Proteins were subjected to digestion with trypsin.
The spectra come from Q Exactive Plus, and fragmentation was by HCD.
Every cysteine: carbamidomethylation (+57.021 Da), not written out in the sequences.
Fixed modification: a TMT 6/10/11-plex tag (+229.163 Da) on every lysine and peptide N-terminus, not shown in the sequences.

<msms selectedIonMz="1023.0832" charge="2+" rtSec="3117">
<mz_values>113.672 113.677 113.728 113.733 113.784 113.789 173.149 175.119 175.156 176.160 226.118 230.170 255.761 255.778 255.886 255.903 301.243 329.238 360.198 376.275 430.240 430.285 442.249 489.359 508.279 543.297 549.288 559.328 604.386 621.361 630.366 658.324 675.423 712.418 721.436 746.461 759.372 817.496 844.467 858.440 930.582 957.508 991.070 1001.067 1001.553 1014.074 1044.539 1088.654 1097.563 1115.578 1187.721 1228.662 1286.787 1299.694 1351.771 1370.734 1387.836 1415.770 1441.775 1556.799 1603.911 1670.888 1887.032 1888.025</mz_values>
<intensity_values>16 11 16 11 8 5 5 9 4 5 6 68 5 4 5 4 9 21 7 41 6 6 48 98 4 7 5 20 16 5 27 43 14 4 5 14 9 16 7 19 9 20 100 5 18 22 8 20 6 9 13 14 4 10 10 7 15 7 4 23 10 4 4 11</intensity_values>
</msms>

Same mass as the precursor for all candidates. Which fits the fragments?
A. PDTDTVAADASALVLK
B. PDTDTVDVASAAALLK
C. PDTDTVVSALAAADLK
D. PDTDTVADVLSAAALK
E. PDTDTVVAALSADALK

Answer: C

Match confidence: 0.99
Matched peaks: 376.275 is y(1); 489.359 is y(2); 604.386 is y(3); 675.423 is y(4); 746.461 is y(5); 817.496 is y(6); 930.582 is y(7); 1088.654 is y(9); 1187.721 is y(10); 1286.787 is y(11); 1387.836 is y(12); 1603.911 is y(14); 442.249 is b(2); 543.297 is b(3); 658.324 is b(4); 759.372 is b(5); 858.440 is b(6); 957.508 is b(7); 1044.539 is b(8); 1115.578 is b(9); 1228.662 is b(10); 1299.694 is b(11); 1370.734 is b(12); 1441.775 is b(13); 1556.799 is b(14); 1097.563 is b(9)-H2O; 1014.074 is precursor-H2O²⁺; 230.170 is tag ion